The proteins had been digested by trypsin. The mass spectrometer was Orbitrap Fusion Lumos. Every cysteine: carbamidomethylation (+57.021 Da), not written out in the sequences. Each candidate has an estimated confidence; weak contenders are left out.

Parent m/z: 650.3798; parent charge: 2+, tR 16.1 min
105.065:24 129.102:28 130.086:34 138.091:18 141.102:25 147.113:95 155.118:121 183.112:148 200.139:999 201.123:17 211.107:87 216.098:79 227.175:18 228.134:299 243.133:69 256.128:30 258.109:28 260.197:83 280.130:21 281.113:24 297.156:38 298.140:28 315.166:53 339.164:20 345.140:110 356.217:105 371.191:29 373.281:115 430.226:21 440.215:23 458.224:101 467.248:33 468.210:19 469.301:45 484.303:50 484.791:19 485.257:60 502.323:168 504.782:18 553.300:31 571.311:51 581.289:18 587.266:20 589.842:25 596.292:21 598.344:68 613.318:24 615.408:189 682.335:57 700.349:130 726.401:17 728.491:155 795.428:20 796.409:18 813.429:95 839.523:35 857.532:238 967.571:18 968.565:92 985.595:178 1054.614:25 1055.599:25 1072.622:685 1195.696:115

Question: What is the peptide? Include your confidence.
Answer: NLSQEIIELLK (confidence 0.99)

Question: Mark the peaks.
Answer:
ion	m/z
y1	147.113
y2	260.197
y3	373.281
y4	502.323
y5	615.408
y6	728.491
y7	857.532
y8	985.595
y9	1072.622
b2	228.134
b3	315.166
y1-H2O	129.102
y1-NH3	130.086
y7-H2O	839.523
y8-NH3	968.565
y8-NH3²⁺	484.791
y9-H2O	1054.614
y9-NH3	1055.599
b2-NH3	211.107
b3-H2O	297.156
b3-NH3	298.140
a2	200.139
internal-LS-H2O	183.112
internal-LS	201.123
internal-SQ	216.098
internal-II	227.175
internal-EI	243.133
internal-QE	258.109
internal-SQE	345.140
internal-EII	356.217
internal-QEI	371.191
internal-LSQE	458.224
internal-IIEL	469.301
internal-EIIE	485.257